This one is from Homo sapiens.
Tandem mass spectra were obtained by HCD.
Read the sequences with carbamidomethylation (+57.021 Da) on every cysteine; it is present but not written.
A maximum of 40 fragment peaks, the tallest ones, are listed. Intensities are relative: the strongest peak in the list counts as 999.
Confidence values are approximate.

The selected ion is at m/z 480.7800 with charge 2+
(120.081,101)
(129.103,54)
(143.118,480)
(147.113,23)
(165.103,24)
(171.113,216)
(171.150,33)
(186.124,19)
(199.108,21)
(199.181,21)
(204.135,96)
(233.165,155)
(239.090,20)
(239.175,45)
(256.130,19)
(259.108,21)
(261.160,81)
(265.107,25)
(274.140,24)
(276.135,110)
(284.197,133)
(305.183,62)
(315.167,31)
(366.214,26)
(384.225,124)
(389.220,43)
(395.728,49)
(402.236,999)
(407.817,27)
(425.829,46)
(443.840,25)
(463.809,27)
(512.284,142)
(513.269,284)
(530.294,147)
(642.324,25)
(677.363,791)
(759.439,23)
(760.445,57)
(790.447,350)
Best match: GLIFQPTGK, probability 99%
Modified residues: none; Formula: C45H73N11O12; Calculated monoisotopic mass: 959.5440 Da; Precursor mass error: +1.5 ppm; Protein: mRNA-capping enzyme (RNGTT, O60942); Protein positions: 439-447; Species: Homo sapiens; Measured neutral mass: 959.545 Da; Stretches of unproven order: G1-L2
Annotated peaks: 120.081: Imm-F; 129.103: y1-H2O; 143.118: a2; 147.113: y1; 171.113: b2; 186.124: y2-H2O; 199.108: int(PT); 204.135: y2; 233.165: int(IF-CO); 256.130: int(PTG); 261.160: int(IF); 276.135: int(FQ); 284.197: b3; 305.183: y3; 384.225: y4-H2O; 389.220: int(IFQ); 395.728: y7++; 402.236: y4; 512.284: y5-H2O; 513.269: y5-NH3; 530.294: y5; 677.363: y6; 790.447: y7